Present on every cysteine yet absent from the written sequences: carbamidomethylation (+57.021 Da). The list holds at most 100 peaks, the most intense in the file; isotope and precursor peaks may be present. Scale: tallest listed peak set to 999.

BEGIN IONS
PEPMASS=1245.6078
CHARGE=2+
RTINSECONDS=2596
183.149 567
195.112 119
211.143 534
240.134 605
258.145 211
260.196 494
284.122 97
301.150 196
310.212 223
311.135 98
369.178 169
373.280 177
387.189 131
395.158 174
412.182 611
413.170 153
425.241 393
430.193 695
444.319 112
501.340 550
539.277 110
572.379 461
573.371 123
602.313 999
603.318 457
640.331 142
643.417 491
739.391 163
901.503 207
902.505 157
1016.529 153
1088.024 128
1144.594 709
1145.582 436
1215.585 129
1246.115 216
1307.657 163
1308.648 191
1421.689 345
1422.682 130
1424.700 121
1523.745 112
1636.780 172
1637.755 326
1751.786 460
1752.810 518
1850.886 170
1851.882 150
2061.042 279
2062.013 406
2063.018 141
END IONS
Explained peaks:
260.196  y2
373.280  y3
444.319  y4
501.340  y5
572.379  y6
643.417  y7
901.503  y9
1016.529  y10
1144.594  y12
1307.657  y13
1421.689  y14
1636.780  y16
1751.786  y17
1850.886  y18
2061.042  y20
301.150  b2
430.193  b3
640.331  b5
739.391  b6
284.122  b2-NH3
412.182  b3-H2O
413.170  b3-NH3
183.149  internal PI-CO
211.143  internal PI
240.134  internal KE-H2O
258.145  internal KE
310.212  internal PIV
425.241  internal PIVD
902.505  y9 M+1
1422.682  y14 M+1
1851.882  y18 M+1
Best hit: [+43.0058]-EKEPIVDNTNYGADEEAAGALLK, firm, 99%
Molecular formula: C106H168N28O41 | Theoretical neutral mass: 2489.1922 Da | Precursor error: +3.6 ppm | Share of listed intensity explained: 66% | Source protein: Spectrin alpha chain, erythrocytic 1 (SPTA1, P02549) | Location: 917-939 | Neutral mass: 2489.201 Da

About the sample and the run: The sample was obtained from Homo sapiens. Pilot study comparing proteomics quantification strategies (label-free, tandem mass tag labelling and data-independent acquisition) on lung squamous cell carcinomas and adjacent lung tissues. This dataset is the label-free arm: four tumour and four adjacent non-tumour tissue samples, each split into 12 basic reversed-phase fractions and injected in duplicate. Sample details: material: lung tissue; clinical group: adjacent non-tumor lung; method: label-free LC-MS/MS, Q Exactive, basic reversed-phase fractionation; fraction: bRPLC fraction 03. For digestion, trypsin was used. Fragmentation by HCD.